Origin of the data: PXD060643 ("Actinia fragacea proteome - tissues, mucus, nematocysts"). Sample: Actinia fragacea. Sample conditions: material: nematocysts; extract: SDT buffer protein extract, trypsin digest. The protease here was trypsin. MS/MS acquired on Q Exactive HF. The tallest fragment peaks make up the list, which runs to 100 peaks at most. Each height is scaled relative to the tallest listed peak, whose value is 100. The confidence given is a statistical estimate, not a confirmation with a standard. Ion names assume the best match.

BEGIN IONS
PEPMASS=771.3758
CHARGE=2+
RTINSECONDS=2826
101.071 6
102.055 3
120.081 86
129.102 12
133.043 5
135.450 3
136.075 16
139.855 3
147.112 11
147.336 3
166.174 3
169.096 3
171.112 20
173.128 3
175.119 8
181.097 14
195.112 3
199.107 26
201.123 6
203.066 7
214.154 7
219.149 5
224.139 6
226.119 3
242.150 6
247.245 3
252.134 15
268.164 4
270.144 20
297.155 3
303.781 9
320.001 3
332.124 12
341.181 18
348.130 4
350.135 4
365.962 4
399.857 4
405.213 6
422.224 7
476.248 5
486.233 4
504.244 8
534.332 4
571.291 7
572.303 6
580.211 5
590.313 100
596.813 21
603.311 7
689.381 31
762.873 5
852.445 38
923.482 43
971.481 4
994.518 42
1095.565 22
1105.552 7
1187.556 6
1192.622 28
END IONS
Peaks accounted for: 590.313 y6 | 120.081 immonium F | 923.482 y9 | 994.518 y10 | 852.445 y8 | 689.381 y7 | 1192.622 y12 | 199.107 internal PT | 1095.565 y11 | 596.813 y12++ | 270.144 internal PTA | 171.112 internal PT-CO | 341.181 internal PTAA | 136.075 immonium Y | 252.134 internal PTA-H2O | 181.097 internal PT-H2O | 332.124 b3-H2O | 129.102 y1-H2O | 147.112 y1 | 504.244 internal PTAAY | 603.311 internal PTAAYV | 422.224 y4 | 203.066 b2 | 405.213 internal AAYV | 572.303 y6-H2O | 350.135 b3 | 268.164 internal VPA | 169.096 internal PA
Plausible peptides:
- DSFPTAAYVPASSTK [99%]
Matched intensity: 80%
Backbone bonds with an ion: 10 of 14
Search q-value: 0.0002
Protein: Thioredoxin domain-containing protein 16-like (LOC116302616, A0A6P8IN64)
Position in protein: 321-335
Neutral mass: 1540.737 Da
Residues whose order the peaks leave open: D1-S2, P10-A11, S12-T14